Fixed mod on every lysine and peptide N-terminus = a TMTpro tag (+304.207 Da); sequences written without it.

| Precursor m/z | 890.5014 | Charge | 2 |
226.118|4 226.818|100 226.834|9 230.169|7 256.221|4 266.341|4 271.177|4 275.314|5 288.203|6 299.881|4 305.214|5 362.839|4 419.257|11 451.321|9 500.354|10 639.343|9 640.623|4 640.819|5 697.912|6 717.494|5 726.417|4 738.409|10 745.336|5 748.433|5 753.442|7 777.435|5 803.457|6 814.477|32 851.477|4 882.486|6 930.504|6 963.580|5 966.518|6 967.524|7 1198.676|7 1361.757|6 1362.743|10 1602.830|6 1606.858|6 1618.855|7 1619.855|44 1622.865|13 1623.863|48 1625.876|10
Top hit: NYGVLDANELVLR
Assignment confidence: very strong, 99%
Modified residues: only the fixed ones
Explained intensity: 23%
Bond coverage: 7 of 12
From protein: Uncharacterized protein (Bd0243, Q6MR56)
Residues: 63-75
Organism: Bdellovibrio bacteriovorus
Observed mass: 1778.988 Da
Order not fixed by the main ion series: L5-D6, A7-E9, L10-V11, L12-R13
Peak annotations: 271.18 -> y2-NH3, 288.20 -> y2, 305.21 -> cleaved tag, 419.26 -> b1, 500.35 -> y4, 639.34 -> b3, 726.42 -> y6-NH3, 738.41 -> b4, 814.48 -> y7, 966.52 -> b6, 967.52 -> b6 isotope, 1198.68 -> y11

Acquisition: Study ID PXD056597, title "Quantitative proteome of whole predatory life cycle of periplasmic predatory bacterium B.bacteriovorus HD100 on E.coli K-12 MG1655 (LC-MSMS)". The sample comes from Bdellovibrio bacteriovorus HD100. Sample conditions: strain: HD100 and K-12 MG1655; material: cell pellet; genotype: wild type; medium: Ca/HEPES buffer. The peptides come from proteins digested with trypsin. The peptides were measured on Orbitrap Fusion Lumos.